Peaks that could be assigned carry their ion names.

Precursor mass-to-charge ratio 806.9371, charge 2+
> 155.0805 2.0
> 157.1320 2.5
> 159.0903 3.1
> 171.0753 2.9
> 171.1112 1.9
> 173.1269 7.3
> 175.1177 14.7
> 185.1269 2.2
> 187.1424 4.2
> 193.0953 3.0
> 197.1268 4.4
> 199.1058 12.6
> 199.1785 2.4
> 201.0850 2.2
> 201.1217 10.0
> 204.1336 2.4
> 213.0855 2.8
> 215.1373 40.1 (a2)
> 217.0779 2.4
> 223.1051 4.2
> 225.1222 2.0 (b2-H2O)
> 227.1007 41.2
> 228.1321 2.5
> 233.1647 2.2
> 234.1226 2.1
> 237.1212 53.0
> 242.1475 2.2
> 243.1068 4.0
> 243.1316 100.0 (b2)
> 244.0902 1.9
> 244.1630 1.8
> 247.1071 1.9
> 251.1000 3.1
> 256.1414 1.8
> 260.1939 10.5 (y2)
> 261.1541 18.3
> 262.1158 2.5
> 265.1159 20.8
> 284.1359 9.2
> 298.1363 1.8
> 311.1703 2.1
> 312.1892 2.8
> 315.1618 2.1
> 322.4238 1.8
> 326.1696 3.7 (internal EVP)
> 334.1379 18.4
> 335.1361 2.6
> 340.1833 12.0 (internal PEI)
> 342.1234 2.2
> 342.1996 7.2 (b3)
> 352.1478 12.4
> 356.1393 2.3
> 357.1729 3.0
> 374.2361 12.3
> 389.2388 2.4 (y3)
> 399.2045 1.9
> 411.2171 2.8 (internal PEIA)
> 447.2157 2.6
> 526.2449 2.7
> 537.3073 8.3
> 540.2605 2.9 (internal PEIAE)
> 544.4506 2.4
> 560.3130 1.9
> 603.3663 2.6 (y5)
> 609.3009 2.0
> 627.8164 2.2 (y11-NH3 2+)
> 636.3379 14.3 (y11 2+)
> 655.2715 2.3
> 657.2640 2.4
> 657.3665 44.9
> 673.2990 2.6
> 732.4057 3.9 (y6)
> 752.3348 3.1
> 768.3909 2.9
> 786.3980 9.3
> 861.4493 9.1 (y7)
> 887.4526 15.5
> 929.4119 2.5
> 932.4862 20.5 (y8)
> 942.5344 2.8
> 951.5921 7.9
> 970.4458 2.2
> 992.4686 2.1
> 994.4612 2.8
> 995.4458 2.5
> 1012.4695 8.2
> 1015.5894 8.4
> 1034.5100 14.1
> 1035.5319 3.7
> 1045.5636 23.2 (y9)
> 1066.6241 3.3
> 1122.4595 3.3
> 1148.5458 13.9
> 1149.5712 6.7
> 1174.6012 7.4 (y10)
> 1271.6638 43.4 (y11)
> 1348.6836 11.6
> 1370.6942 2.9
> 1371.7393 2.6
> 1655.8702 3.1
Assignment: LEVPEIAEETLEIK
Estimated confidence: almost certain
PTMs: none | Precursor error: -0.7 ppm | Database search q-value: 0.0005 | Observed mass: 1611.860 Da | Order taken from the database: L1-E2, T10-L11, I13-K14

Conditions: The proteins underwent trypsin digestion. The instrument was Q Exactive, and the fragmentation method was HCD.